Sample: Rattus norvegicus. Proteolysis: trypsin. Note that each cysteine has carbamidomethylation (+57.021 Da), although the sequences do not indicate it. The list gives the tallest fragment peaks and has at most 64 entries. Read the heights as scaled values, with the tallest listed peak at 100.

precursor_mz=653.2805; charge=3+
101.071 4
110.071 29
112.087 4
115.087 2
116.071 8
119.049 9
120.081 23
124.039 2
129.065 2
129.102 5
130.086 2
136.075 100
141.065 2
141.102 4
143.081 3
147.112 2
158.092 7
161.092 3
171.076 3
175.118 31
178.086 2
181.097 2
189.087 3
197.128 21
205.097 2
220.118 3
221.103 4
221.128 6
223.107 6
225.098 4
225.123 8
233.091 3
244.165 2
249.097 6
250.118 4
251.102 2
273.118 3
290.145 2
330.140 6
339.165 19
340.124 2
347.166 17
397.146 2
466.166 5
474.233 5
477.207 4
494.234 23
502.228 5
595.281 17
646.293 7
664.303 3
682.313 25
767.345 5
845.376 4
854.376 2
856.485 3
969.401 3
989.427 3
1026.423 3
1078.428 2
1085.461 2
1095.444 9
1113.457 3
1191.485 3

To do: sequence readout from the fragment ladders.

Precursor m/z 653.2805 at 3+ works out to 1956.820 Da neutral mass.

y series (read from the C-terminus; start 19.018, water plus a proton):
y1 175.118: +156.100 = R
y2 290.145: +115.027 = D
y3 347.166: +57.021 = G
y4 494.234: +147.068 = F
y5 595.281: +101.047 = T
y6 682.313: +87.032 = S
y7 845.376: +163.063 = Y
y9 989.427: +144.051 = a mass that would fit G + S
y11 1191.485: +202.058 = a mass that would fit A + M, or D + S
From the last y ion to the whole peptide (MH+): 766.34 = a gap, left open

b ions in order from the N-terminus, measured from a proton (1.007):
b? 225.123: +224.116 = a gap, left open
b? 339.165: +114.042 = N
b? 502.228: +163.063 = Y
b? 767.345: +265.117 = a mass that would fit H + Q
b? 854.376: +87.031 = S
b? 969.401: +115.025 = D
b? 1026.423: +57.022 = G
b? 1113.457: +87.034 = S

Reading, N- to C-terminus: <gap 224.116>NY<gap 265.117>SDGSYSTFGDR (unresolved stretches are given as masses).

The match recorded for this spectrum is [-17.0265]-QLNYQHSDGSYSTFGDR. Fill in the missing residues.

The gap of 224.116 is [-17.0265]-QL, calculated 224.116.
The gap of 265.117 is QH, calculated 265.117.
Calculated mass 1956.824 Da; observed 1956.820 Da.

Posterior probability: 99%
Fragment assignments:
136.08,immonium Y
175.12,y1
110.07,immonium H
682.31,y6
494.23,y4
120.08,immonium F
197.13,a2
339.17,b3
347.17,y3
595.28,y5
1095.44,b10-H2O
225.12,b2
158.09,y1-NH3
223.11,internal SY-CO
330.14,y3-NH3
767.35,b6
502.23,b4
474.23,a4
101.07,immonium Q
225.10,internal HS
845.38,y7
477.21,y4-NH3
112.09,immonium R-NH3
969.40,b8
171.08,internal ST-H2O
1026.42,b9
273.12,y2-NH3
989.43,y9
1113.46,b10
233.09,internal SY-H2O
189.09,internal ST
664.30,y6-H2O
1191.49,y11
161.09,internal ST-CO
340.12,internal HSD
205.10,internal FG
397.15,internal HSDG
290.15,y2
251.10,internal SY
854.38,b7
1085.46,a10